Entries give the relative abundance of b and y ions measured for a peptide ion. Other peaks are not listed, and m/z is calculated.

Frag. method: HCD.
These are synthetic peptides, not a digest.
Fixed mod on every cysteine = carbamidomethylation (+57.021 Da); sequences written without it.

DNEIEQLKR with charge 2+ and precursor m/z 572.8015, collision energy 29
673.3992 : 999 <y5>
359.1198 : 616 <b3>
786.4832 : 601 <y6>
230.0771 : 501 <b2>
544.3566 : 292 <y4>
915.5258 : 289 <y7>
515.2880 : 276 <y8^2>
175.1190 : 240 <y1>
458.2665 : 160 <y7^2>
416.2980 : 131 <y3>
303.2139 : 125 <y2>
393.7452 : 103 <y6^2>
472.2038 : 85 <b4>
601.2464 : 29 <b5>
842.3890 : 25 <b7>
337.2032 : 24 <y5^2>
729.3050 : 16 <b6>
272.6819 : 4 <y4^2>

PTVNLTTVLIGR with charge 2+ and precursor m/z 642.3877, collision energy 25
759.4723 : 999 <y7>
986.5993 : 728 <y9>
1085.6677 : 555 <y10>
199.1077 : 432 <b2>
658.4246 : 419 <y6>
525.3031 : 344 <b5>
872.5564 : 317 <y8>
412.2191 : 276 <b4>
232.1404 : 253 <y2>
458.3085 : 217 <y4>
1186.7155 : 191 <y11>
557.3770 : 154 <y5>
298.1761 : 153 <b3>
345.2245 : 138 <y3>
626.3508 : 90 <b6>
939.5510 : 63 <b9>
175.1190 : 56 <y1>
1052.6350 : 51 <b10>
826.4669 : 36 <b8>
727.3985 : 35 <b7>
543.3375 : 34 <y10^2>
593.8613 : 15 <y11^2>

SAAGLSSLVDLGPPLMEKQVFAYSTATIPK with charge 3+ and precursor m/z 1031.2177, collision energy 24
1039.5532 : 999 <y19^2>
1346.7169 : 793 <y25^2>
1153.6086 : 745 <y21^2>
1011.0424 : 709 <y18^2>
1203.1429 : 679 <y22^2>
1303.2009 : 331 <y24^2>
1259.6849 : 223 <y23^2>
1096.0952 : 203 <y20^2>
244.1656 : 165 <y2>
1098.5830 : 141 <y10>
400.2191 : 140 <b5>
1071.5681 : 124 <b12>
901.4625 : 117 <b10>
1431.7697 : 103 <y27^2>
287.1350 : 93 <b4>
1014.5466 : 59 <b11>
786.4356 : 58 <b9>
997.5350 : 54 <b20^2>
880.4775 : 52 <y8>
487.2511 : 48 <b6>
687.3672 : 46 <b8>
951.5146 : 39 <y9>

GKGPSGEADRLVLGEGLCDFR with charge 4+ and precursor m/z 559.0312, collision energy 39
322.1874 : 999 <y2>
597.2449 : 818 <y4>
437.2143 : 235 <y3>
175.1190 : 203 <y1>
584.3094 : 202 <b12^2>
767.3505 : 164 <y6>
762.3943 : 136 <b16^2>
534.7753 : 135 <b11^2>
669.3622 : 135 <b14^2>
186.1237 : 128 <b2>
299.1261 : 108 <y4^2>
478.2332 : 85 <b10^2>
710.3290 : 82 <y5>
640.8515 : 64 <b13^2>
953.4146 : 35 <y8>
243.1452 : 33 <b3>
733.8835 : 33 <b15^2>
1167.6117 : 32 <b12>
214.1186 : 14 <b5^2>
355.6682 : 11 <y5^2>
664.3265 : 9 <y18^3>
427.2299 : 9 <b5>

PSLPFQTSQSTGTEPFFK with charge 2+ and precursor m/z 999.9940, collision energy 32
538.3024 : 999 <y4>
851.4096 : 703 <y15^2>
185.0921 : 359 <b2>
1329.6321 : 352 <y12>
1228.5845 : 312 <y11>
1013.4938 : 285 <y9>
294.1812 : 263 <y2>
298.1761 : 246 <b3>
825.4141 : 210 <y7>
907.9516 : 204 <y16^2>
1701.8119 : 189 <y15>
926.4618 : 170 <y8>
1457.6907 : 128 <y13>
1141.5524 : 98 <y10>
147.1128 : 92 <y1>
667.3450 : 87 <y5>
670.3559 : 85 <b6>
441.2496 : 68 <y3>
542.2973 : 64 <b5>
395.2289 : 64 <b4>
771.4036 : 54 <b7>
768.3926 : 52 <y6>
1604.7592 : 46 <y14>
1461.6857 : 45 <b14>
986.4942 : 32 <b9>
729.3490 : 30 <y13^2>
802.8832 : 23 <y14^2>
1073.5262 : 18 <b10>
858.4356 : 16 <b8>
1174.5739 : 8 <b11>
1332.6431 : 7 <b13>
951.4677 : 6 <y17^2>
665.3197 : 5 <y12^2>

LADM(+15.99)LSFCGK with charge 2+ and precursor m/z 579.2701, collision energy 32
185.1284 : 999 <b2>
147.1128 : 315 <y1>
598.2654 : 173 <y5>
711.3494 : 170 <y6>
973.4117 : 129 <y8>
364.1649 : 104 <y3>
1044.4489 : 82 <y9>
511.2333 : 79 <y4>
300.1554 : 79 <b3>
858.3848 : 72 <y7>
447.1908 : 70 <b4>
204.1343 : 61 <y2>
794.3753 : 46 <b7>

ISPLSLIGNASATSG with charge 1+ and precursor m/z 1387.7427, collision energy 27
611.3763 : 999 <b6>
966.5618 : 959 <b10>
1187.6266 : 940 <y13>
724.4603 : 803 <b7>
777.3737 : 482 <y9>
664.2897 : 358 <y8>
1124.6310 : 337 <b12>
1225.6787 : 282 <b13>
895.5247 : 258 <b9>
411.2602 : 239 <b4>
1053.5939 : 233 <b11>
781.4818 : 227 <b8>
498.2922 : 202 <b5>
977.4898 : 170 <y11>
890.4578 : 164 <y10>
298.1761 : 93 <b3>
1312.7107 : 75 <b14>
607.2682 : 55 <y7>

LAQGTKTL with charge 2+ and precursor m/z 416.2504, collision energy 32
185.1284 : 999 <b2>
718.4094 : 842 <y7>
519.3137 : 707 <y5>
132.1019 : 640 <y1>
361.2445 : 375 <y3>
647.3723 : 360 <y6>
700.3988 : 360 <b7>
233.1496 : 349 <y2>

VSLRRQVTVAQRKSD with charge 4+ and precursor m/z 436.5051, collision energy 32
508.3145 : 999 <b13^3>
470.7880 : 717 <b8^2>
520.3222 : 529 <b9^2>
537.3251 : 371 <b14^3>
134.0448 : 327 <y1>
704.3686 : 244 <y6>
555.8408 : 239 <b10^2>
465.6161 : 234 <b12^3>
548.6482 : 203 <y14^3>
221.0768 : 167 <y2>
633.3315 : 162 <y5>
420.2641 : 158 <b7^2>
306.7007 : 131 <b5^2>
505.2729 : 121 <y4>
314.1944 : 97 <b8^3>
803.4370 : 97 <y7>
352.6879 : 92 <y6^2>
370.7299 : 77 <b6^2>
619.8701 : 75 <b11^2>
456.2929 : 69 <b4>
349.1718 : 58 <y3>
452.7460 : 52 <y8^2>
904.4847 : 49 <y8>
519.6375 : 43 <y13^3>
187.1077 : 41 <b2>
402.2221 : 40 <y7^2>
429.9091 : 28 <y11^3>
317.1694 : 24 <y5^2>
280.5118 : 20 <b7^3>
253.1401 : 13 <y4^2>
697.9206 : 12 <b12^2>

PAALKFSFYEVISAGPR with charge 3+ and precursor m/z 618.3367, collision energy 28
487.2623 : 999 <y5>
600.3464 : 833 <y6>
577.7977 : 425 <b10^2>
699.4148 : 335 <y7>
627.3319 : 314 <b11^2>
400.2303 : 281 <y4>
828.4574 : 267 <y8>
842.9565 : 185 <y15^2>
329.1932 : 172 <y3>
878.4750 : 159 <y16^2>
169.0972 : 158 <b2>
1154.5880 : 155 <b10>
1253.6565 : 109 <b11>
240.1343 : 97 <b3>
991.5208 : 91 <y9>
862.4822 : 86 <b8>
353.2183 : 84 <b4>
715.4138 : 79 <b7>
300.6768 : 78 <y6^2>
513.2764 : 71 <b9^2>
1025.5455 : 64 <b9>
750.8959 : 54 <y13^2>
727.3900 : 52 <b13^2>
496.2640 : 51 <y9^2>
807.4379 : 46 <y14^2>
481.3133 : 38 <b5>
175.1190 : 37 <y1>
683.8739 : 31 <b12^2>
431.7447 : 28 <b8^2>
1225.6212 : 26 <y11>
358.2105 : 19 <b7^2>